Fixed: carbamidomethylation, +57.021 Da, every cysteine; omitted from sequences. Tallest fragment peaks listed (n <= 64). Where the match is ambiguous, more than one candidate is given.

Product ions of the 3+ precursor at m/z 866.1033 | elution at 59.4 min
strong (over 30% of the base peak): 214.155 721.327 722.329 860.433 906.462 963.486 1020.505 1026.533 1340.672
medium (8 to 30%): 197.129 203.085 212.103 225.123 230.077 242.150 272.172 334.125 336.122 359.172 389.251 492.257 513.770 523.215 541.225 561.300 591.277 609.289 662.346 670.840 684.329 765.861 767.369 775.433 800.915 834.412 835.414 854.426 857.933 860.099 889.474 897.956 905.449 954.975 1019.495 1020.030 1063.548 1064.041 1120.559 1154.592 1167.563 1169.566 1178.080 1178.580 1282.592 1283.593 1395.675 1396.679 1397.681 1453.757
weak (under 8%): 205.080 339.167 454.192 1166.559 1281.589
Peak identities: {"y15++": 906.462, "precursor-NH3+++": 860.433, "y9+": 1026.533, "y16++": 963.486, "a2+": 214.155, "y11+": 1340.672, "y8+": 889.474, "b5-NH3+": 541.225, "y10+": 1154.592, "precursor-H2O+++": 860.099, "y20++ M+1": 1178.580, "y20-NH3++": 1169.566, "y3+": 389.251, "y6+": 662.346, "y16-NH3++": 954.975, "y20++": 1178.080, "y18++ M+1": 1064.041, "b2+": 242.150, "internal-NP": 212.103, "y17++": 1020.030, "y15-NH3++": 897.956, "y7+": 775.433, "y12+": 1453.757, "internal-PNF": 359.172, "y19++": 1120.559, "y14++": 857.933, "y5+": 561.300, "y13++": 800.915, "b2-NH3+": 225.123, "b7-H2O+": 767.369, "y11++": 670.840, "y9++": 513.770, "internal-DN": 230.077, "y18++": 1063.548, "b3-H2O+": 339.167, "b4-NH3+": 454.192}
Peptide: QLDNSINPNFLWQHNLTGDTLR (confidence 0.99)
Calculated mass: 2595.2830 Da
Explained intensity: 59%
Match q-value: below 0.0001
Protein match: RHS repeat protein (GPY51_03415, A0A6L9JGI5)
Organism: Photorhabdus laumondii
Stretches of unproven order: Q1-L2, G18-D19, T20-R22

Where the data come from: This one is from Photorhabdus laumondii. Protein cleavage by trypsin. The peptides were measured on Q Exactive.